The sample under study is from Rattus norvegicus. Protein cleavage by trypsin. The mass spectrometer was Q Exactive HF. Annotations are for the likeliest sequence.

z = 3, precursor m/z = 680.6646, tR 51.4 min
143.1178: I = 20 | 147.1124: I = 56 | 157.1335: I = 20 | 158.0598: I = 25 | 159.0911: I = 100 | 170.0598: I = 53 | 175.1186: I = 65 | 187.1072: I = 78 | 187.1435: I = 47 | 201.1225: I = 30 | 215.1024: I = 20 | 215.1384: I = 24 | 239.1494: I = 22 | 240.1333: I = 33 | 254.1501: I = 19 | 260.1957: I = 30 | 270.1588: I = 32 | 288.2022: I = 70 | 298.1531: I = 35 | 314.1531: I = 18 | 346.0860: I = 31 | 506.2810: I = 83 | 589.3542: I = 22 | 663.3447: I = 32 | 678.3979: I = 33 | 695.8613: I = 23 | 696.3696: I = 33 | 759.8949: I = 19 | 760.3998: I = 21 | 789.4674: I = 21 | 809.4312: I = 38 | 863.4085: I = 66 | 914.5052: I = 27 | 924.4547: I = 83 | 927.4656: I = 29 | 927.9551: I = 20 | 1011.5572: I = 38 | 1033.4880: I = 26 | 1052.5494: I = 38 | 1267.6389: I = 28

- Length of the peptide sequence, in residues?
  It contains 16 residues.

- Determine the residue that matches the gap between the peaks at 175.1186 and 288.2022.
  Delta = 113.0836; match: leucine or isoleucine (L/I) (residue mass 113.0841).

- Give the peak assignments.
    175.1186 y1+
  288.2022 y2+
  678.3979 y5+
  809.4312 y6+
  924.4547 y7+
  1052.5494 y8+
  1267.6389 y10+
  863.4085 y14++
  927.4656 y15++
  298.1531 b2-NH3+
  346.0860 internal DDD
  159.0911 immonium W

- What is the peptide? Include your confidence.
  WKDDDISQKDMYNIIR
ID confidence: very strong

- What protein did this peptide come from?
  Holocytochrome c-type synthase (Hccs, D3ZL85), residues 143 to 158.

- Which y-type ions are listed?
  y1, y2, y5, y6, y7, y8, y10, y14 and y15.

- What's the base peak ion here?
  m/z 159.0911 is immonium W: the immonium ion of tryptophan.

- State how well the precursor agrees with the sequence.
  The m/z calculates to 680.6667, so the error is -3.1 ppm.